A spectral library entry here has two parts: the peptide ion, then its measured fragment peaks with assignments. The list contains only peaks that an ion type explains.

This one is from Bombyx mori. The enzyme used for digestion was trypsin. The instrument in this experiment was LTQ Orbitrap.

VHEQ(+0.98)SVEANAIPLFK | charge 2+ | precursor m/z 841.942
    (495.219, 6) <b4>
    (504.315, 100) <y4>
    (663.309, 9) <b6-H2O>
    (681.319, 10) <b6>
    (792.401, 6) <y14(2+)>
    (802.482, 15) <y7>
    (810.358, 11) <b7>
    (873.517, 13) <y8>
    (881.394, 10) <b8>
    (1002.555, 26) <y9>
    (1066.473, 22) <b10>
    (1101.632, 9) <y10>
    (1179.558, 99) <b11>
    (1188.649, 12) <y11>
    (1317.700, 6) <y12>
    (1446.749, 18) <y13>
    (1447.744, 21) <y13 M+1>
Probability: 99%